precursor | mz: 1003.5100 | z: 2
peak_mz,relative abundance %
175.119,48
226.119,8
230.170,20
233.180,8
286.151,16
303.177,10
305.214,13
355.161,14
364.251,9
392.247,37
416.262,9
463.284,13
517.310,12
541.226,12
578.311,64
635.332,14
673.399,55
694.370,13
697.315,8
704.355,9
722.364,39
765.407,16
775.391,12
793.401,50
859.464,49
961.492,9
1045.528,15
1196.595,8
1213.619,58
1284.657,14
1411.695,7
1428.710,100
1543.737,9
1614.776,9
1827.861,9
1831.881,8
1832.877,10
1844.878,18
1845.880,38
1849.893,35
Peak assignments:
175.119 → y_1
226.119 → PAG internal
286.151 → y_2-NH3
303.177 → y_2
305.214 → intact tag
355.161 → PAGE internal
364.251 → a_1
392.247 → b_1
416.262 → y_3
463.284 → b_2
517.310 → y_4
541.226 → PAGEGE internal
578.311 → b_3
635.332 → b_4
673.399 → y_6
694.370 → a_5
704.355 → b_5-H2O
722.364 → b_5
765.407 → a_6
775.391 → b_6-H2O
793.401 → b_6
859.464 → y_8
961.492 → b_8
1045.528 → y_10
1196.595 → y_12-NH3
1213.619 → y_12
1284.657 → y_13
1411.695 → y_15-NH3
1428.710 → y_15
1543.737 → y_16
1614.776 → y_17
Putative peptide: (+304.21)-SADGSAPAGEGEGVTLQR
Confidence: 0.99
Elemental formula: C76[13C]7H137N23[15N]2O32
Share of listed intensity explained: 83%
Backbone bonds with an ion: 13 of 17
Organism: Homo sapiens
Neutral mass: 2005.005 Da
Stretches of unproven order: P7-A8, G9-E10, G11-E12, G13-V14

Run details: Organism(s): Homo sapiens. Sample details: strain: HEK293; material: cells; fraction: 18. Cleavage enzyme: trypsin. Instrument used: Q Exactive. Fragmentation used: HCD.